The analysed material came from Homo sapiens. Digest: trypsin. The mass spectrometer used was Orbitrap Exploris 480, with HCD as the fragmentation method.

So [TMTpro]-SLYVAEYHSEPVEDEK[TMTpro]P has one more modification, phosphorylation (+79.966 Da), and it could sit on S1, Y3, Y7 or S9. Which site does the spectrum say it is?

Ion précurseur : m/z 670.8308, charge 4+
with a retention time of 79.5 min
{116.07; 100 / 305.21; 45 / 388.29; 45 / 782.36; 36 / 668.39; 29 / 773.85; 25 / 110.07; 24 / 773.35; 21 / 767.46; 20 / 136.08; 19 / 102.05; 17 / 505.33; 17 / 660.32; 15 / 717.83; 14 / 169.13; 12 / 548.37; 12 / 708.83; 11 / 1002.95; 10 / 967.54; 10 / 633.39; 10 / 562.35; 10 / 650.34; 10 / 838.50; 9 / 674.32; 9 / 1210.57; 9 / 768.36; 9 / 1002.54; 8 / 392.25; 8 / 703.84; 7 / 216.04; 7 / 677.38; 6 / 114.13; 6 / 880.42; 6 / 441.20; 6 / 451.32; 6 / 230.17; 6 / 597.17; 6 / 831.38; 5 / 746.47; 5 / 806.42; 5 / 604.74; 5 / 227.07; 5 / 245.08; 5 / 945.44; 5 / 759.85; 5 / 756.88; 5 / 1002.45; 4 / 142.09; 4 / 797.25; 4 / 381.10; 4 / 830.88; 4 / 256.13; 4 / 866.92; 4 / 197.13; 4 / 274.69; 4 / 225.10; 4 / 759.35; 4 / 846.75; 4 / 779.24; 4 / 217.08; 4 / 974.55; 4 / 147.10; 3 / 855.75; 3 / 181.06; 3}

The site is Y7, and the peptide is written [TMTpro]-SLYVAEY[Phospho]HSEPVEDEK[TMTpro]P. Supporting ion data: b8++ at 674.32 and b7 at 1210.57. Fit: Y7, not S9. Localization to Y7 is in line with b3 at 668.39, b4 at 767.46 and b6 at 967.54; localization to Y3 is not. The evidence from b2 at 505.33, b3 at 668.39 and b4 at 767.46 fits Y7 and not S1.

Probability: 0.99
Fragment assignments:
y1	116.07
y2	548.37
y2++	274.69
b1	392.25
b2	505.33
b3	668.39
b4	767.46
b5	838.50
b6	967.54
b7	1210.57
b8++	674.32
b9++	717.83
b10++	782.36
b11++	830.88
b12++	880.42
b14++	1002.45
b16+++	855.75
y6-H2O	1002.54
b9-H2O++	708.83
b10-H2O++	773.35
int PV-CO	169.13
int PV	197.13
int SE	217.08
int HS	225.10
int ED-H2O	227.07
int ED	245.08
int Y[Phospho]H	381.10
int PVED	441.20
int EK[TMTpro]	562.35
int EY[Phospho]HS	597.17
int DEK[TMTpro]	677.38
int EDEK[TMTpro]	806.42
imm. E	102.05
imm. H	110.07
imm. Y	136.08
imm. Y(ph)	216.04
tag ion	305.21
b10-H2O++ iso1	773.85
b11++ iso1	831.38
b14++ iso1	1002.95